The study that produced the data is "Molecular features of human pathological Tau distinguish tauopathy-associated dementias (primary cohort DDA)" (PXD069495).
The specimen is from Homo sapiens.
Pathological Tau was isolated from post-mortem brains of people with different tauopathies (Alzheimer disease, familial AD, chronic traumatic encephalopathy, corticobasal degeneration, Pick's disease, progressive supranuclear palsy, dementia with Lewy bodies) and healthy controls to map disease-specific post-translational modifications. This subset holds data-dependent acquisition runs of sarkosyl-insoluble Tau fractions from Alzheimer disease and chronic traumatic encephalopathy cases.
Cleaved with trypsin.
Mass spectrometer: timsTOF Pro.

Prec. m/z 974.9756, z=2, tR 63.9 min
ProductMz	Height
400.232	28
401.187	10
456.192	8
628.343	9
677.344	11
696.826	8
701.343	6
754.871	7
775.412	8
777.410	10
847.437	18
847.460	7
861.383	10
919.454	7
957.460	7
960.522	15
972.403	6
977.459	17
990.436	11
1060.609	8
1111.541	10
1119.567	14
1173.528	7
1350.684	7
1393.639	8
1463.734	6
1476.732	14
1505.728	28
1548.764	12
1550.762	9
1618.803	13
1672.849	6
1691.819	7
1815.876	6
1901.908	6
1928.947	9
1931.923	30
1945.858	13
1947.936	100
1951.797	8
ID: GNMVAQSSDVIAVC[Propionamide]QSLR (60%)
Precursor neutral mass: 1947.937 Da
Ion assignments:
ion	m/z
b5-NH3	456.19
y5	677.34
y7	847.44
y8	960.52
b10-NH3	972.40
y13	1476.73